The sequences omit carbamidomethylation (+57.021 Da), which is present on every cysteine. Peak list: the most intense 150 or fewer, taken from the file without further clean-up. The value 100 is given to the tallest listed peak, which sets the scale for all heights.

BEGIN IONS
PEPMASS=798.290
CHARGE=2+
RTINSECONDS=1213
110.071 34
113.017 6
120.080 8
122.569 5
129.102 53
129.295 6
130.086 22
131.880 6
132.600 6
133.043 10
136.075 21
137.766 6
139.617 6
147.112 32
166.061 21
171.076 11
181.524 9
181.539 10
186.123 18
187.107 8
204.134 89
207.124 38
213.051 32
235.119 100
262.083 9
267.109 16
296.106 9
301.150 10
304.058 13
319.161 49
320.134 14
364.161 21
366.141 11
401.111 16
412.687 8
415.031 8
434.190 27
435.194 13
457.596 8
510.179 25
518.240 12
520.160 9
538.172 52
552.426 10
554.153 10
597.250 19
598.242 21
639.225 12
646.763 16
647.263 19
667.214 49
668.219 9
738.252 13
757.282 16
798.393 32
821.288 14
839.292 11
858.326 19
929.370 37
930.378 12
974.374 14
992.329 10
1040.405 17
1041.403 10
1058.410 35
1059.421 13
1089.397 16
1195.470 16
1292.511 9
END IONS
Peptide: [Formyl]-CDPHEATCYDDGK [0.90]
Modified residues: formylation on the N-terminus
Chemical formula: C63H90N18O27S2
Intensity explained: 78%
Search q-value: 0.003
From protein: Fibronectin (Fn1, P11276)
Organism: Mus musculus
Peak annotations: 110.071 imm(H) | 129.102 y1-H2O+ | 130.086 y1-NH3+ | 133.043 imm(C(cam)) | 136.075 imm(Y) | 147.112 y1+ | 186.123 y2-H2O+ | 187.107 y2-NH3+ | 204.134 y2+ | 207.124 int(PH-CO) | 235.119 int(PH) | 262.083 int(TC) | 267.109 int(HE) | 301.150 y3-H2O+ | 304.058 b2+ | 319.161 y3+ | 364.161 int(PHE) | 401.111 b3+ | 434.190 y4+ | 435.194 y4+ iso1 | 510.179 a4+ | 520.160 b4-H2O+ | 538.172 b4+ | 554.153 int(CYDD) | 597.250 y5+ | 598.242 y10++ | 646.763 y11++ | 647.263 y11++ iso1 | 667.214 b5+ | 668.219 b5+ iso1 | 738.252 b6+ | 757.282 y6+ | 821.288 b7-H2O+ | 839.292 b7+ | 858.326 y7+ | 929.370 y8+ | 930.378 y8+ iso1 | 1040.405 y9-H2O+ | 1041.403 y9-H2O+ iso1 | 1058.410 y9+ | 1059.421 y9+ iso1 | 1195.470 y10+ | 1292.511 y11+

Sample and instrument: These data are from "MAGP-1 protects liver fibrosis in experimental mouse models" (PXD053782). Sample: Mus musculus. Experimental condition: material: liver extracellular matrix scaffold; genotype: wild type (Mfap2+/+ littermate); treatment: carbon tetrachloride (CCl4) injection; time: 8 weeks of CCl4; extract: decellularized insoluble matrix, in-solution digest. The protein sample was treated with trypsin for digestion. MS2 spectra: HCD, acquired on LTQ Orbitrap Elite.